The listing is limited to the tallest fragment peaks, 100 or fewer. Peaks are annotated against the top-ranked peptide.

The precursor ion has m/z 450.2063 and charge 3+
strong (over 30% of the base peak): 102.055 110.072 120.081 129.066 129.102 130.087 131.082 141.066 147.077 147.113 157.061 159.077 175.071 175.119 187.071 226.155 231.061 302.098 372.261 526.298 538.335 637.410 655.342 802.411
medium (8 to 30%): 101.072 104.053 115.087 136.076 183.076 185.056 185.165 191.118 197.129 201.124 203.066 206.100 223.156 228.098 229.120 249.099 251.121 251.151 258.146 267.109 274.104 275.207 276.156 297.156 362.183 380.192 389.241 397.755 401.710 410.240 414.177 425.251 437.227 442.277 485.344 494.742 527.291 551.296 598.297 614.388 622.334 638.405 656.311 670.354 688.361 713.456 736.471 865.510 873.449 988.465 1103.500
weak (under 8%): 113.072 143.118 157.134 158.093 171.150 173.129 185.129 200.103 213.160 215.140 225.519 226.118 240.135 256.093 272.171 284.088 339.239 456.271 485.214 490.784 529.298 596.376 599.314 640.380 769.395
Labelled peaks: 147.11: y1 +K; 276.16: y2 +E; 389.24: y3 +L; 526.30: y4 +H; 655.34: y5 +E; 802.41: y6 +F; 401.71: y6++; 873.45: y7 +A; 437.23: y7++; 988.47: y8 +D; 494.74: y8++; 1103.50: y9 +D; 175.07: b2 +SS; 129.10: y1-H2O; 130.09: y1-NH3; 258.15: y2-H2O; 157.06: b2-H2O; 228.10: b3-H2O; 147.08: a2; 256.09: internal SAD-H2O; 274.10: internal SAD; 302.10: internal ADD; 362.18: internal EHL-H2O; 380.19: internal EHL; 414.18: internal FEH; 485.21: internal AFEH; 102.06: immonium E; 110.07: immonium H; 120.08: immonium F
Assignment: SSADDAFEHLEK
Conf.: almost certain, 99%
Mods: none | Elemental formula: C57H85N15O23 | Theoretical neutral mass: 1347.5943 Da | Mass error: +2.1 ppm | Matched intensity: 44% | Protein match: M28 family metallopeptidase (OGH68_17675, A0ABY6IKY1) | Location: 46-57 | Taxon: Streptomyces peucetius | Residues whose order the peaks leave open: none
Likely co-fragmented peptide: KPQALVVELPKK [z=3] - 226.16: b2; 275.21: y2; 372.26: y3; 425.25: b4; 485.34: y4; 538.34: b5; 614.39: y5; 713.46: y6; 736.47: b7; 865.51: b8

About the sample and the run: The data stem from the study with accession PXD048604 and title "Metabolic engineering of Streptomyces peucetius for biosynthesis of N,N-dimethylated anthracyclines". In terms of species, the sample is from Streptomyces peucetius subsp. caesius. Digestion: trypsin. Acquisition: HCD on Q Exactive HF.